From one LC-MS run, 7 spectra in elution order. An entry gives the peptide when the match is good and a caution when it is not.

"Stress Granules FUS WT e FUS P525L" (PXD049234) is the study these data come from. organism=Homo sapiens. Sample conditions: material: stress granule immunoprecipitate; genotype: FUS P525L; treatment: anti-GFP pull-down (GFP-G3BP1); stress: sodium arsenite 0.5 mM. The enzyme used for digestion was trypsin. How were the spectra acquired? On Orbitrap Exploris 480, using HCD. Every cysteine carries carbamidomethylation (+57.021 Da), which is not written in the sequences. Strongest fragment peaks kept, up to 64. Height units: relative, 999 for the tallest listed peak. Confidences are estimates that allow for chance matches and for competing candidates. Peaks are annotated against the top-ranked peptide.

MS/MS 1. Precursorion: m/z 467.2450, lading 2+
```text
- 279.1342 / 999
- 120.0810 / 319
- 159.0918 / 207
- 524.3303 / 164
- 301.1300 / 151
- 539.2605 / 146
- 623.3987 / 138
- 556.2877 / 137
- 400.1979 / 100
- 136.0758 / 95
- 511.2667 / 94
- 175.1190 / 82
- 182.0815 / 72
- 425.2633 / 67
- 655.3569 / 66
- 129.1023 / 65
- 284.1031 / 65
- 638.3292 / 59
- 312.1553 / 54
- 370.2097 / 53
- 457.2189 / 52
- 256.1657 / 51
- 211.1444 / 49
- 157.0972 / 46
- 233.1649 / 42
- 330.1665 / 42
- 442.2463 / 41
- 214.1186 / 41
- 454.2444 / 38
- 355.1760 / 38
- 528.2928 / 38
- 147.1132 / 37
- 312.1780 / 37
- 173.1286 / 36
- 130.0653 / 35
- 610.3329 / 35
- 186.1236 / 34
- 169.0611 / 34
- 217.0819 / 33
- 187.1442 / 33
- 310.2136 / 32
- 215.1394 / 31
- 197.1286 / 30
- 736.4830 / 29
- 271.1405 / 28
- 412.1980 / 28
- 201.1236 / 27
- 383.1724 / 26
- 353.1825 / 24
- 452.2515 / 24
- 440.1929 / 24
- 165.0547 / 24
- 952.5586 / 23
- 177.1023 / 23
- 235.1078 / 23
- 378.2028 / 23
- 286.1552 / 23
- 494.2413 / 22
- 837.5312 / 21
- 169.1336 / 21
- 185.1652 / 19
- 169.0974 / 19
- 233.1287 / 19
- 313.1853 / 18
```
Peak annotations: y1+ +Y at 182.0815 | y2+ +P at 279.1342 | y3+ +V at 378.2028 | b2+ +VG at 157.0972 | b3+ +V at 256.1657 | b4+ +W at 442.2463 | b5+ +N at 556.2877 | b6+ +V at 655.3569 | b5-NH3+ at 539.2605 | b6-NH3+ at 638.3292 | a2+ at 129.1023 | a5+ at 528.2928 | internal VP-CO at 169.1336 | internal NV-CO at 186.1236 | internal VP at 197.1286 | internal NV at 214.1186 | internal VW at 286.1552 | internal WN at 301.1300 | internal VWN at 400.1979 | internal GVWN at 457.2189 | Y immonium at 136.0758 | W immonium at 159.0918
Call: VGVWNVPY
Certainty: secure, 99%
Calculated monoisotopic mass: 932.4756 Da
Peptide ends: one end was not made by the enzyme
Order not fixed by the main ion series: V1-G2

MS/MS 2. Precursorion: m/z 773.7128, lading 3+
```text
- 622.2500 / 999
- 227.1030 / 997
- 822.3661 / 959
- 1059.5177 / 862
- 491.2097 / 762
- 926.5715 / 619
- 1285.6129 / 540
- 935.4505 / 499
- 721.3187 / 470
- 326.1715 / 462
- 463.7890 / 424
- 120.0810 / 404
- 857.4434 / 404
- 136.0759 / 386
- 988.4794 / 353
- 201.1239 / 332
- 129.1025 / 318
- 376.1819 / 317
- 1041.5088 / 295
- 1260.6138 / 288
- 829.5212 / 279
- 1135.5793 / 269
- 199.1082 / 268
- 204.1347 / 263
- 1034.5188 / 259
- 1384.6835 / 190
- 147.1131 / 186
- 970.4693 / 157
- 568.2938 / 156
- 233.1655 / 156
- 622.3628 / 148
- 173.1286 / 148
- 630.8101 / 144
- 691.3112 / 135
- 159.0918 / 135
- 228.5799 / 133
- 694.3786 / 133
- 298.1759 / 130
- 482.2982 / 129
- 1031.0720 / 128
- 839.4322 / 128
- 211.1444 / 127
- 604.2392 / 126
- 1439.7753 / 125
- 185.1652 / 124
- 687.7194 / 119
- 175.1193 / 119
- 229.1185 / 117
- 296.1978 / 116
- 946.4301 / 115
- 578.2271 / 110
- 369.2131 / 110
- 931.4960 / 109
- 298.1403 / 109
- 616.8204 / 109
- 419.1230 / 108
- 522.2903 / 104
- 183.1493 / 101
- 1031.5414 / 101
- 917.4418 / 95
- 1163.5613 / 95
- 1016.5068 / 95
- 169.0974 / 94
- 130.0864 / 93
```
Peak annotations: y1+ +K at 147.1131 | y2+ +G at 204.1347 | y4+ +GD at 376.1819 | y5+ +N(deam) at 491.2097 | y6+ +M at 622.2500 | y7+ +V at 721.3187 | y8+ +T at 822.3661 | y9+ +L at 935.4505 | y10+ +V at 1034.5188 | y11+ +E at 1163.5613 | y12+ +P at 1260.6138 | y12++ at 630.8101 | b2+ +LP at 211.1444 | b5+ +IGT at 482.2982 | b7+ +PD at 694.3786 | b8+ +Y at 857.4434 | b9+ +M at 988.4794 | b10+ +A at 1059.5177 | b12+ +PE at 1285.6129 | b13+ +V at 1384.6835 | y1-H2O+ at 129.1025 | y1-NH3+ at 130.0864 | y6-H2O+ at 604.2392 | y9-H2O+ at 917.4418 | y10-H2O+ at 1016.5068 | b8-H2O+ at 839.4322 | b9-H2O+ at 970.4693 | b10-H2O+ at 1041.5088 | a2+ at 183.1493 | internal AP at 169.0974 | internal TV-CO at 173.1286 | internal TP at 199.1082 | internal TV at 201.1239 | internal PE at 227.1030 | internal EV at 229.1185 | internal APE at 298.1403 | internal PEV at 326.1715 | internal PIGT at 369.2131 | internal MN(deam)GD at 419.1230 | internal PDYMA at 578.2271 | Y immonium at 136.0759
Call: LPIGTPDYMAPEVLTVMN(deam)GDGK
Certainty: secure, 98%
Calculated monoisotopic mass: 2318.1174 Da
Taxon: Homo sapiens
Order not fixed by the main ion series: L1-P2, I3-T5, P6-D7, G19-D20

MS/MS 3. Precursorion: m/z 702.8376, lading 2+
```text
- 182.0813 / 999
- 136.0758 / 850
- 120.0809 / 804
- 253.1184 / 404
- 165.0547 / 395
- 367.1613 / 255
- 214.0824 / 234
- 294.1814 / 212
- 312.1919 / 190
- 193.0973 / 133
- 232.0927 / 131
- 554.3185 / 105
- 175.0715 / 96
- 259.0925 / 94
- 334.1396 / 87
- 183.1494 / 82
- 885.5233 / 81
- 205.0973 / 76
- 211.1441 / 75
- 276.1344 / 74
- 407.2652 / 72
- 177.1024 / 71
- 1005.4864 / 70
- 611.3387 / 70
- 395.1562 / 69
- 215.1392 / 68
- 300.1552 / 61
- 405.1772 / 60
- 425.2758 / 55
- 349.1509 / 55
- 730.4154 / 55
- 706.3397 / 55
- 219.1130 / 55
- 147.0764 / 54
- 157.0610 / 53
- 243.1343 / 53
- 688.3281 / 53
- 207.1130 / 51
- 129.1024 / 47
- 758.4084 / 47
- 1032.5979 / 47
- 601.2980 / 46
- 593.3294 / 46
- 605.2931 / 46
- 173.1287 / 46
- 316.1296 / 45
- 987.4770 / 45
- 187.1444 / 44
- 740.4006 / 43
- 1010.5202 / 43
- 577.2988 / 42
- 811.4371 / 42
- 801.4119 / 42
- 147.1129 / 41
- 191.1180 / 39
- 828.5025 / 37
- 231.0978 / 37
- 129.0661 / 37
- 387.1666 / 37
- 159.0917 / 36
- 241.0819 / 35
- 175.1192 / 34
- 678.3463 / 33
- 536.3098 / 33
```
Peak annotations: y1+ +Y at 182.0813 | y2+ +A at 253.1184 | y9+ at 1010.5202 | b2+ +SS at 175.0715 | b3+ +G at 232.0927 | b4+ +Y at 395.1562 | b6+ +PL at 605.2931 | b7+ +T at 706.3397 | b10+ +IEG at 1005.4864 | b2-H2O+ at 157.0610 | b3-H2O+ at 214.0824 | b7-H2O+ at 688.3281 | b8-H2O+ at 801.4119 | b10-H2O+ at 987.4770 | a2+ at 147.0764 | a4+ at 367.1613 | a6+ at 577.2988 | a7+ at 678.3463 | internal GF-CO at 177.1024 | internal PL-CO at 183.1494 | internal LT-CO at 187.1444 | internal FA-CO at 191.1180 | internal GF at 205.0973 | internal PL at 211.1441 | internal LT at 215.1392 | internal FA at 219.1130 | internal IE at 243.1343 | internal GFA at 276.1344 | internal PLT-H2O at 294.1814 | internal IEG at 300.1552 | internal PLT at 312.1919 | internal EGF-H2O at 316.1296 | internal EGF at 334.1396 | internal SGYP at 405.1772 | internal PLTI at 425.2758 | internal PLTIE at 554.3185 | internal PLTIEG at 611.3387 | F immonium at 120.0809 | Y immonium at 136.0758
Call: SSGYPLTIEGFAY
Certainty: secure, 99%
Calculated monoisotopic mass: 1403.6609 Da
Taxon: Homo sapiens
Peptide ends: one end was not made by the enzyme
Order not fixed by the main ion series: P5-L6, I8-G10

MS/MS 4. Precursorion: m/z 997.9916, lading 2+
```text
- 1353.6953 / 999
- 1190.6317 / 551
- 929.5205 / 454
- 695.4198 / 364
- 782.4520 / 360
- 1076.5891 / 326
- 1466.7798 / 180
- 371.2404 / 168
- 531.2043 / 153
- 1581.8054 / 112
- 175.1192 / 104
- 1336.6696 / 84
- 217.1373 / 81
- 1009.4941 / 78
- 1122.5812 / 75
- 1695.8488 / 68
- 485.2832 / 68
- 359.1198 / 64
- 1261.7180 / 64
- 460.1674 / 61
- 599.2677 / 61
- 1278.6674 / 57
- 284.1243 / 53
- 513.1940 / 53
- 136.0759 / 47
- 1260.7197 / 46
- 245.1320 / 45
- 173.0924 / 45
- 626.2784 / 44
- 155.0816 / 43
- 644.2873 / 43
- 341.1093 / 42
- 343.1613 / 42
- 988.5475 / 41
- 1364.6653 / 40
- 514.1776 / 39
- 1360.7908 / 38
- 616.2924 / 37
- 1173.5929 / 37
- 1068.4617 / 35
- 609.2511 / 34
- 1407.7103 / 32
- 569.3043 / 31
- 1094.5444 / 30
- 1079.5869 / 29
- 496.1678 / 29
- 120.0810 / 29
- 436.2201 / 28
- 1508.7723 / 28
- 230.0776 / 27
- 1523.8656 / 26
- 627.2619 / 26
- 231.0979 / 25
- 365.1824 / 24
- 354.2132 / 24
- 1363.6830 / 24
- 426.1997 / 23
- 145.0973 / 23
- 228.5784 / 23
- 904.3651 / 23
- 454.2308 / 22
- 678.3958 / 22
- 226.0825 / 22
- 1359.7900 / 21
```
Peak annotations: y9+ at 1009.4941 | y10+ +L at 1122.5812 | y12+ +GV at 1278.6674 | y13+ +E at 1407.7103 | b2+ +MI at 245.1320 | a2+ at 217.1373 | F immonium at 120.0810
Call: MILDDEGVLGSIENSFQK
Certainty: uncertain, 55%
Close rivals: anything else (uncertain, 45%)

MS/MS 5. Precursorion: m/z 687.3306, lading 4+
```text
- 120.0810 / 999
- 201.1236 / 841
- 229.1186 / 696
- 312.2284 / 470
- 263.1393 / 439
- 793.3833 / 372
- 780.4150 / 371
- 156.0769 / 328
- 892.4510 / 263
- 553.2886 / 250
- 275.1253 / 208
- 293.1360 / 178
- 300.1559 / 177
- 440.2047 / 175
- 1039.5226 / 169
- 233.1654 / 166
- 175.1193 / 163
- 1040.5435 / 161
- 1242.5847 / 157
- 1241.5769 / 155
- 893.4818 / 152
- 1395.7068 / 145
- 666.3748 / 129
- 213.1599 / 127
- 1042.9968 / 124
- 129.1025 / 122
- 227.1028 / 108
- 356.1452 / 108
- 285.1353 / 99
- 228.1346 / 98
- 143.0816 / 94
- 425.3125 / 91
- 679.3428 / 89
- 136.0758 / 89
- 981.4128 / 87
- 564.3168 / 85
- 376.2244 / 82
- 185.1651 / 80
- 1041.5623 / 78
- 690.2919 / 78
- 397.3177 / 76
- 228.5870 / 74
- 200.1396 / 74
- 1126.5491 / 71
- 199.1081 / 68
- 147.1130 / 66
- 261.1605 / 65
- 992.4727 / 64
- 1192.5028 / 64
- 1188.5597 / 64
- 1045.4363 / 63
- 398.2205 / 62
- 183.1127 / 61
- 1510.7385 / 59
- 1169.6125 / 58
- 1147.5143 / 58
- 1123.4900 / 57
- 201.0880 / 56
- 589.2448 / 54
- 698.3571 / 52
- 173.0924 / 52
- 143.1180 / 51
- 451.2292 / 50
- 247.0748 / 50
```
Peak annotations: y1+ +H at 156.0769 | y2+ +H at 293.1360 | y3+ +F at 440.2047 | y4+ +L at 553.2886 | y5+ +I at 666.3748 | y6+ +N at 780.4150 | y9+ +EFL at 1169.6125 | y11+ +PE at 1395.7068 | y11++ at 698.3571 | y12+ +D at 1510.7385 | y16++ at 992.4727 | y17++ +T at 1042.9968 | y20++ +SGF at 1188.5597 | b2+ +VE at 229.1186 | b3+ +A at 300.1559 | y2-H2O+ at 275.1253 | a2+ at 201.1236 | internal AA at 143.0816 | internal EA-CO at 173.0924 | internal PE-CO at 199.1081 | internal LN-CO at 200.1396 | internal EA at 201.0880 | internal PE at 227.1028 | internal LN at 228.1346 | internal FL-CO at 233.1654 | internal FL at 261.1605 | internal FH at 285.1353 | internal PEE at 356.1452 | internal LFH at 398.2205 | F immonium at 120.0810
Call: VEAASGFTSEEKDPEEFLNILFHH
Certainty: secure, 99%
Calculated monoisotopic mass: 2745.2922 Da
Taxon: Homo sapiens
Peptide ends: one end was not made by the enzyme
Order not fixed by the main ion series: V1-E2, S5-F7, S9-K12, P14-E15, E16-L18

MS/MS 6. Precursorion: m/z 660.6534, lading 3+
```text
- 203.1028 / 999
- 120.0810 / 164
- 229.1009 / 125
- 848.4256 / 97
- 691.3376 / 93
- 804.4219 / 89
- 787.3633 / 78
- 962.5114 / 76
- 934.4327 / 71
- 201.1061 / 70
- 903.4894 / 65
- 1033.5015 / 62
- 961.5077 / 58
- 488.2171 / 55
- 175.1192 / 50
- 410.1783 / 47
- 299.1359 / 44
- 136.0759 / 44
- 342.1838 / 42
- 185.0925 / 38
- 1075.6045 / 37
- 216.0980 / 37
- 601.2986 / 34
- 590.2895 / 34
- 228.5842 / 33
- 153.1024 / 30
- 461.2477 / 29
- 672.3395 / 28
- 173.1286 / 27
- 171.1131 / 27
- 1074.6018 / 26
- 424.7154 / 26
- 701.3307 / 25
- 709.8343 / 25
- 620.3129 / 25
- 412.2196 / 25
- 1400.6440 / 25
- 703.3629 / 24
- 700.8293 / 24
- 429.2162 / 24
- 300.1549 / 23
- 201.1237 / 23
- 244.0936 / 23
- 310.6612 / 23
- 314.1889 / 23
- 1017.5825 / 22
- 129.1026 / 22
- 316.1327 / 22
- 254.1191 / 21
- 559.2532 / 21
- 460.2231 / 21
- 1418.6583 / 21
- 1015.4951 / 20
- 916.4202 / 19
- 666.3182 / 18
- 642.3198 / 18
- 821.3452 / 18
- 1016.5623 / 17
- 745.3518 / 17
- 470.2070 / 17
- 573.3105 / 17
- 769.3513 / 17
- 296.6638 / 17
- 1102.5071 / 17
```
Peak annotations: y2+ +PS at 203.1028 | b2+ +IG at 171.1131 | b3+ +E at 300.1549 | b5+ +GM at 488.2171 | b6+ +L at 601.2986 | b7+ +A at 672.3395 | b8+ +D at 787.3633 | b9+ +F at 934.4327 | b10+ +V at 1033.5015 | y2-H2O+ at 185.0925 | y4-H2O+ at 429.2162 | b2-H2O+ at 153.1024 | b5-H2O+ at 470.2070 | b8-H2O+ at 769.3513 | b9-H2O+ at 916.4202 | b10-H2O+ at 1015.4951 | b14-H2O+ at 1418.6583 | a5+ at 460.2231 | internal PM-CO at 201.1061 | internal SQ at 216.0980 | internal PM at 229.1009 | internal GEG at 244.0936 | internal SPM at 316.1327 | internal PMI at 342.1838 | F immonium at 120.0810
Call: IGEGMLADFVSQTSPMIPS
Certainty: secure, 99%
Calculated monoisotopic mass: 1978.9380 Da
Taxon: Homo sapiens
Peptide ends: one end was not made by the enzyme
Order not fixed by the main ion series: I1-G2, G4-M5, S11-I17, P18-S19

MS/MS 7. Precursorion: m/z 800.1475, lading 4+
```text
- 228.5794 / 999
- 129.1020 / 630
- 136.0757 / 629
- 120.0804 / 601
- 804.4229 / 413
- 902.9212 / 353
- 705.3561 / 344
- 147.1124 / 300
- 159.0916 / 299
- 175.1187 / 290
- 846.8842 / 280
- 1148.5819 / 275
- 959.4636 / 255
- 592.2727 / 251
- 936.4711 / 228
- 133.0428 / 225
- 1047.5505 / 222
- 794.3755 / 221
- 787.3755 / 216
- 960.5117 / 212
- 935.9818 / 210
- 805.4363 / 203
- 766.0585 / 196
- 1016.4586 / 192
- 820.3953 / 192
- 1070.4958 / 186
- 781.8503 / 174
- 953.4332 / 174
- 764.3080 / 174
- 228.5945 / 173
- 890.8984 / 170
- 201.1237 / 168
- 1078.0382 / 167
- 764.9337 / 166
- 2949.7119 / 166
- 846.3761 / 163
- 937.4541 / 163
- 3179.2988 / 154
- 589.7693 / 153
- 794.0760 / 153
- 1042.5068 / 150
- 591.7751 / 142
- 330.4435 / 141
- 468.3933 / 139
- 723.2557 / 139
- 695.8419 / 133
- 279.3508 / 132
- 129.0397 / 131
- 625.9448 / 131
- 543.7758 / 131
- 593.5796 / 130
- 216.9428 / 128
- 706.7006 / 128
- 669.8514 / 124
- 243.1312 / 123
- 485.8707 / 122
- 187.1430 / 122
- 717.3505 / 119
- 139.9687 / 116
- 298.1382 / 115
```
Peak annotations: y1+ +K at 147.1124 | y5+ at 592.2727 | y6+ +L at 705.3561 | y7+ +V at 804.4229 | y9+ +GV at 960.5117 | y10+ +S at 1047.5505 | y11+ +T at 1148.5819 | b13++ at 781.8503 | b14++ +E at 846.3761 | b15++ +L at 902.9212 | b16++ +L at 959.4636 | b18+++ +MT at 717.3505 | y1-H2O+ at 129.1020 | b17-NH3++ at 1016.4586 | F immonium at 120.0804 | C(cam) immonium at 133.0428 | Y immonium at 136.0757 | b14++ 13C at 846.8842
Call: KHEEEGIETQYFAELLMTSGVVLCEGVK with an M+1 precursor
Certainty: probable, 90%
Calculated monoisotopic mass: 3195.5468 Da
Taxon: Homo sapiens
Order not fixed by the main ion series: K1-A13, G20-V21, C24-V27